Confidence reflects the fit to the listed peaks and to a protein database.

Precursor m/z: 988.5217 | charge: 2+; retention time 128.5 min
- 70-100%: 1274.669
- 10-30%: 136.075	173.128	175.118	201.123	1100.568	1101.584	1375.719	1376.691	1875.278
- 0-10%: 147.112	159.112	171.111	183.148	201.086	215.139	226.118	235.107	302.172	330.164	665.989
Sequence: SLEASLTPQEIAEFLATR, probability 0.90
Modifications: none | Calculated monoisotopic mass: 1975.0262 Da | Share of listed intensity explained: 63% | Bonds covered: 5 of 17 | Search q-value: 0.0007 | Observed mass: 1975.029 Da | Residues the ladder does not order: S1-L2, A4-L6, P8-T17
Assigned peaks: 173.128 a2; 175.118 y1; 201.086 EA internal; 201.123 b2; 215.139 LT internal; 226.118 PQ internal; 302.172 a3; 330.164 b3; 1274.669 y11; 1375.719 y12

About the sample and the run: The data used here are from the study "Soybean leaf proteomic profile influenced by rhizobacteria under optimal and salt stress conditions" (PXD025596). Source species: Glycine max. Leaf protein extracted with a plant total protein kit after methanol/acetone washes, tryptic digestion, shotgun LC-MS/MS on Orbitrap, Mascot search against soybean RefSeq. The sample: material: leaf; setting: growth chamber, vermiculite; time: 28 days after planting. The digest was prepared with trypsin. For these measurements the instrument was Q Exactive HF.